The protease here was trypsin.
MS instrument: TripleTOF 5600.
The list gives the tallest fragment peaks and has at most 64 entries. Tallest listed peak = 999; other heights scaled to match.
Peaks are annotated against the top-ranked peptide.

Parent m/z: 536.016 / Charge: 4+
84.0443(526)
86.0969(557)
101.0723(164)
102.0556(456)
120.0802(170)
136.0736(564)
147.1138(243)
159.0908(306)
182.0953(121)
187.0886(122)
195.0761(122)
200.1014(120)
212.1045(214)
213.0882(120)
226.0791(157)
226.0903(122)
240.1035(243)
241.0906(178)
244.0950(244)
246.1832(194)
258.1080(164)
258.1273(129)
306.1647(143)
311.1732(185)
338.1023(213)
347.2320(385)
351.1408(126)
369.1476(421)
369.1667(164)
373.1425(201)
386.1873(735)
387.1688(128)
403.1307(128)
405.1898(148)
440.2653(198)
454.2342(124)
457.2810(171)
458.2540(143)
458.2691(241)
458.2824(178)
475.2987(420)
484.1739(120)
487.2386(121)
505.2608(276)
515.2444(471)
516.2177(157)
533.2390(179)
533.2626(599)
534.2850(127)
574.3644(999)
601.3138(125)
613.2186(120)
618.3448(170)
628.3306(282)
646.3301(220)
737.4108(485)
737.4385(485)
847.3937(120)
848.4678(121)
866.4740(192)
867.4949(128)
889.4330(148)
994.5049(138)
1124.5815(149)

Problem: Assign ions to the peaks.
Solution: Imm-E-H2O at 84.0443, Imm-L/I at 86.0969, a1 at 101.0723, Imm-E at 102.0556, Imm-F at 120.0802, Imm-Y at 136.0736, y1 at 147.1138, Imm-W at 159.0908, b2-H2O at 182.0953, b2 at 200.1014, int EN at 244.0950, y2 at 246.1832, int EQ at 258.1080, int AW at 258.1273, y3 at 347.2320, b3 at 386.1873, y4-H2O at 457.2810, y4-NH3 at 458.2540, y4 at 475.2987, a4 at 505.2608, b4-H2O at 515.2444, b4-NH3 at 516.2177, b4 at 533.2626, y5 at 574.3644, a5 at 618.3448, b5-H2O at 628.3306, b5 at 646.3301, y6 at 737.4108, y7-H2O at 848.4678, y7 at 866.4740, b7 at 889.4330, y8 at 994.5049

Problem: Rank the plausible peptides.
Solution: QAWFIENEEQEYVQTVK [99%]

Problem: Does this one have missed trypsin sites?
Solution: There are none.

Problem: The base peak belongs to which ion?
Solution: What appears at m/z 574.3644 is y5, namely the last 5 residues (VQTVK), charge 1+.

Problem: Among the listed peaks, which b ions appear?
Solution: b2, b3, b4, b5 and b7.

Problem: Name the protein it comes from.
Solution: Annexin A1 (ANXA1, P04083), residues 10 to 26.